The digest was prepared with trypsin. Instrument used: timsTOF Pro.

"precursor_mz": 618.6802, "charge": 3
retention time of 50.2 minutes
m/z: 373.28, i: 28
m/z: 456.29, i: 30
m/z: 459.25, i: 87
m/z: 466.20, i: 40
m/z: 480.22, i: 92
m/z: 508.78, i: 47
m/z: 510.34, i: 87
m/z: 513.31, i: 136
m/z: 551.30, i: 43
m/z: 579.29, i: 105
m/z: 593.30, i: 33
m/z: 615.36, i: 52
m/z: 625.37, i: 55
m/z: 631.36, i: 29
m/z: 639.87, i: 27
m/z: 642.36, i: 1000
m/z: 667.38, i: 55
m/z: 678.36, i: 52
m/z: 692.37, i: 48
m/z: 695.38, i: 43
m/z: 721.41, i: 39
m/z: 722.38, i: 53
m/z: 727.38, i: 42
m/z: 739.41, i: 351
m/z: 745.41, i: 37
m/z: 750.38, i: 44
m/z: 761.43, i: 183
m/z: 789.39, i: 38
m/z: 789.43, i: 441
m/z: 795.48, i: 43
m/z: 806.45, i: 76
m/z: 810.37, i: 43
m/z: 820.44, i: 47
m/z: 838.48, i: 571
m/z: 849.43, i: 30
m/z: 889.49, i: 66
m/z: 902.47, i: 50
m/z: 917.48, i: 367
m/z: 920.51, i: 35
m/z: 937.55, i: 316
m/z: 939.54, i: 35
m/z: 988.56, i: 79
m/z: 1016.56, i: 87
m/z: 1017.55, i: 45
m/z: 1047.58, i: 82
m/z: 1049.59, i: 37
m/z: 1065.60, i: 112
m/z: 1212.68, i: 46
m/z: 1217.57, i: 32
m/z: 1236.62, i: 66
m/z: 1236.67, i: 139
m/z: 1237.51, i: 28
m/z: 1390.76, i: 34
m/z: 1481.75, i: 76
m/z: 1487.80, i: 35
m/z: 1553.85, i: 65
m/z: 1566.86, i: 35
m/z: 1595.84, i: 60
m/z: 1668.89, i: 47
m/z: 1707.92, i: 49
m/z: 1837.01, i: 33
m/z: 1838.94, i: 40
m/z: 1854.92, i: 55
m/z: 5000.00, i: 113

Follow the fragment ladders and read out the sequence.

Precursor neutral mass is 1853.019 Da (m/z 618.6802, charge state 3+).

We read the y series from the C-terminus, starting from water plus a proton (19.018):
y? 373.28: +354.26 = an unresolved gap
y? 510.34: +137.06 = H
y? 625.37: +115.03 = D
y? 739.41: +114.04 = N
y? 838.48: +99.07 = V
y? 937.55: +99.07 = V
y? 1065.60: +128.05 = Q
y? 1212.68: +147.08 = F
Delta (MH+ - last y): 641.35 = an unresolved gap

b series, read from the N-terminus, starting from a proton (1.007):
b? 456.29: +455.28 = an unresolved gap
b? 513.31: +57.02 = G
b? 642.36: +129.05 = E
b? 789.43: +147.07 = F
b? 917.48: +128.05 = Q
b? 1016.56: +99.08 = V
b? 1481.75: +465.19 = an unresolved gap
b? 1707.92: +226.17 = a mass that would fit L/I + L/I
MH+ less water exceeds the last b ion by 128.10, corresponding to K

The steps fix [455.28]GEFQVVNDH[226.17]K, where a mass stands for residues that they leave open.

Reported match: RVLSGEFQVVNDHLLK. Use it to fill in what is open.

455.28 Da is RVLS, whose residues add up to 455.286.
226.17 Da is LL, whose residues add up to 226.168.
Calculated mass 1853.016 Da; observed 1853.019 Da.

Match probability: 0.99
Matched peaks: 373.28: y3; 510.34: y4; 625.37: y5; 739.41: y6; 838.48: y7; 937.55: y8; 1065.60: y9; 1212.68: y10; 456.29: b4; 513.31: b5; 642.36: b6; 789.43: b7; 917.48: b8; 459.25: b8^2; 1016.56: b9; 508.78: b9^2; 1481.75: b13; 1707.92: b15; 721.41: y6-18; 722.38: y6-17; 1047.58: y9-18; 761.43: a7; 889.49: a8; 988.56: a9; 466.20: internal VNDH; 480.22: internal NDHL